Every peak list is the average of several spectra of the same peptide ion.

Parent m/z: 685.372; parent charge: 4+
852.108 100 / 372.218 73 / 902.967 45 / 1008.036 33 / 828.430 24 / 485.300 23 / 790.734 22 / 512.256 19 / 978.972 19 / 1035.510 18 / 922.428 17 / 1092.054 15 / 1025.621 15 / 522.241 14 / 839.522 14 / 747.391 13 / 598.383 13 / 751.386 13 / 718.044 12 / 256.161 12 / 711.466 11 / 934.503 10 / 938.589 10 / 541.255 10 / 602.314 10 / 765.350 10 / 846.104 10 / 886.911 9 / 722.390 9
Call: AIAIMSHPIPNTNESHSVQIILPQK (prob. 0.99)
Mods: none
Formula: C121H200N34O36S
Intensity explained: 71%
Order not shown by the fragments: A1-I2, M5-S6, P8-I9, P10-H16, P23-K25
Assignments: y23+++ (852.108), y3 (372.218), y16++ (902.967), y18++ (1008.036), y22+++ (828.430), y4 (485.300), y21+++ (790.734), y9 (1025.621), y7 (839.522), y5 (598.383), y19+++ (718.044), b3 (256.161), y6 (711.466), b9 (934.503), y8 (938.589), y16+++ (602.314)

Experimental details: In terms of species, the sample is from Zea mays. Method used for fragmentation: CID.